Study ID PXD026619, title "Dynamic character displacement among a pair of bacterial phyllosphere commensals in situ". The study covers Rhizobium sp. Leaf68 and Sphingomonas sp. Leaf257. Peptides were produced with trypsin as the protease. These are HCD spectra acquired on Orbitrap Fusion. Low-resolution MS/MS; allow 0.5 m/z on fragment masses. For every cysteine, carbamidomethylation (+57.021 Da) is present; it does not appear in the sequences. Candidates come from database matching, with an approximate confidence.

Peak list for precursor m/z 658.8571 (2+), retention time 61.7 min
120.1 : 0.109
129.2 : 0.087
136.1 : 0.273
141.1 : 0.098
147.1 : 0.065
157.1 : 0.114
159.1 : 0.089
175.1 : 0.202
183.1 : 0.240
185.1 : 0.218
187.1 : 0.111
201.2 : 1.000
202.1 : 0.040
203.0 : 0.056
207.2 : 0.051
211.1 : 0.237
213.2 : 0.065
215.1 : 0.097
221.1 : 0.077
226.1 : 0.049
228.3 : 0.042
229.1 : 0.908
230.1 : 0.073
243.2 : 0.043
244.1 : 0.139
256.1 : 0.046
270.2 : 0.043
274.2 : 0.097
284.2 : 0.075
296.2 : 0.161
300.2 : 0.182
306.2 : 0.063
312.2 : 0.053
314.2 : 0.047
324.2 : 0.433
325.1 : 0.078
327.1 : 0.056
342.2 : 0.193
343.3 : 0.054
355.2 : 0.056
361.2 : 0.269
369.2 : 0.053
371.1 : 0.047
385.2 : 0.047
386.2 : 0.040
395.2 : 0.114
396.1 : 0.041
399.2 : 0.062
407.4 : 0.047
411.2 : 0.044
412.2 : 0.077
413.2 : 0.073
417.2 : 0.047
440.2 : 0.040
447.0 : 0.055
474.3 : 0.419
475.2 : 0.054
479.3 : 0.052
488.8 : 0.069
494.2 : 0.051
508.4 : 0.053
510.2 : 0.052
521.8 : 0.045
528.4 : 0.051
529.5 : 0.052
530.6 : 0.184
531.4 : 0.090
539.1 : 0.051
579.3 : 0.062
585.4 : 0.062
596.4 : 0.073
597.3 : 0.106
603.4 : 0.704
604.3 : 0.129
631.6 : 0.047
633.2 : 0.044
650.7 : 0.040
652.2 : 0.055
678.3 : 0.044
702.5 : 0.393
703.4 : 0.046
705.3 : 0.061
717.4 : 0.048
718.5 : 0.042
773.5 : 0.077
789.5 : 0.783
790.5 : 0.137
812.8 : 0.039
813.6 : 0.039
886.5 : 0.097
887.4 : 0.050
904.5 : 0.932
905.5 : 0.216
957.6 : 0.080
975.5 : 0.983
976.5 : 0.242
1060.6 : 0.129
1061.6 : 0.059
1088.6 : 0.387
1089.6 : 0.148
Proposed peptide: EVIADSVELSVR (confident)
Formula: C56H97N15O21
Mass error: +1.0 ppm
Peak labels: a2 (201.2), y9 (975.5), y8 (904.5), b2 (229.1), y7 (789.5), y5 (603.4), b3-H2O (324.2), y4 (474.3), y6 (702.5), y10 (1088.6), y3 (361.2), y9 iso1 (976.5), b2-H2O (211.1), y8 iso1 (905.5), y1 (175.1), b3 (342.2), y10 iso1 (1089.6), y7 iso1 (790.5), y5 iso1 (604.3), b4-H2O (395.2), y1-H2O (157.1), b6-H2O (597.3), y8-H2O (886.5), y2 (274.2), y9-H2O (957.6), y4 iso1 (475.2), b5-H2O (510.2), b5 (528.4), a4 (385.2), a3 (314.2), y6 iso1 (703.4), b4-H2O iso1 (396.1)